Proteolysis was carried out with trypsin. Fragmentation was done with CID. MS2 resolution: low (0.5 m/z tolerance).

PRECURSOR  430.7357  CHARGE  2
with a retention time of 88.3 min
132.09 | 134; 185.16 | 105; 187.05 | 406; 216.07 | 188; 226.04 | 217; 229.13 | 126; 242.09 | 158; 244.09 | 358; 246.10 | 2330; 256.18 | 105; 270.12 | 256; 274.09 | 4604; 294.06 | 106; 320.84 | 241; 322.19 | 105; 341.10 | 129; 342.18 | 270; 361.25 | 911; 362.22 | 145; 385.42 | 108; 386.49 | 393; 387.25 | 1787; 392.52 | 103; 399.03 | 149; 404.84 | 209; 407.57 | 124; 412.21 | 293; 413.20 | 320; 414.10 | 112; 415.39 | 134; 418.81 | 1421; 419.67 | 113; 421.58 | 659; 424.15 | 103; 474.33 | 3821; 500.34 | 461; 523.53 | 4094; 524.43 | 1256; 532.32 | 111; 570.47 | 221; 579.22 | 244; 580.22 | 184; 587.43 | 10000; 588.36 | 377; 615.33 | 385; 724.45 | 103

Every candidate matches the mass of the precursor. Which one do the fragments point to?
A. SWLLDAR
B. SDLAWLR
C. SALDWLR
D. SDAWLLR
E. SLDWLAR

A. Matched b and y ion counts: 9 for A, 2 for B, 2 for C, 4 for D and 3 for E.

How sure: near certain
Fragment assignments:
246.10: y2 or a2
274.09: b2
361.25: y3
362.22: y3 isotope
387.25: b3
474.33: y4
500.34: b4
570.47: y5-NH3
587.43: y5
588.36: y5 isotope
615.33: b5